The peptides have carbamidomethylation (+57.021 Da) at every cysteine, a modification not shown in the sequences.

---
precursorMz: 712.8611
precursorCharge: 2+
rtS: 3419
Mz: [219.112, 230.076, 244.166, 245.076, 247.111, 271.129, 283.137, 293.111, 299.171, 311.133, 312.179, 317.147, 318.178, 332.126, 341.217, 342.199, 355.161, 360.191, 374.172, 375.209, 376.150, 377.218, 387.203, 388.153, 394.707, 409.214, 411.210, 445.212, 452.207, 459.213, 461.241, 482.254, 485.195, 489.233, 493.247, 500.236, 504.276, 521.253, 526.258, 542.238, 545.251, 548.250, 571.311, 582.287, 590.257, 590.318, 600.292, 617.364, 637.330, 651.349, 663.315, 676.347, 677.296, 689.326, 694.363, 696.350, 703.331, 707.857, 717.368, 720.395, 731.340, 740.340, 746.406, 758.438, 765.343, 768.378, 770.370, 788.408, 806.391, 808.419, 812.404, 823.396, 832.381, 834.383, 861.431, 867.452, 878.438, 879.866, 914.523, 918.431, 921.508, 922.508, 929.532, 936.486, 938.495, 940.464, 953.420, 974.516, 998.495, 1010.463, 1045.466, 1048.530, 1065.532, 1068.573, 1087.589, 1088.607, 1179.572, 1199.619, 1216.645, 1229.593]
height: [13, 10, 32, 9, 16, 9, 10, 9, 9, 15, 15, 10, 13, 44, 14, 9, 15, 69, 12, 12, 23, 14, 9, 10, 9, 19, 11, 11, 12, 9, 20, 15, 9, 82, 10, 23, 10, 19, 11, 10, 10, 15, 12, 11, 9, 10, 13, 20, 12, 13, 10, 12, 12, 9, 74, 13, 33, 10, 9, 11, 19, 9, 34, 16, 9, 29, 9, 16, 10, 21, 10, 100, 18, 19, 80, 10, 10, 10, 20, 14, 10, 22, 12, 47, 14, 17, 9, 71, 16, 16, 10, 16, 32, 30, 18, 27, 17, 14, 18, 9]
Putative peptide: (+26)-LGYELEGPYMVK
ID confidence: 90%
PTMs: an acetaldehyde adduct on the N-terminus; Explained intensity: 25%; Bonds covered: 6 of 11; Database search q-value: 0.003; Stretches of unproven order: L1-Y3, P8-Y9, M10-K12
Ions assigned: y7 (823.396) | b4 (489.233) | y6 (694.363) | b3 (360.191) | y8 (936.486) | y9 (1065.532) | a4 (461.241) | y3 (377.218) | y5 (637.330) | y7-NH3 (806.391) | b7-H2O (770.370)

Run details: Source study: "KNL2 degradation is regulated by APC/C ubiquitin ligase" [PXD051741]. The sample originates from Arabidopsis thaliana. The peptides result from digestion with trypsin. Mass spectrometer: maXis.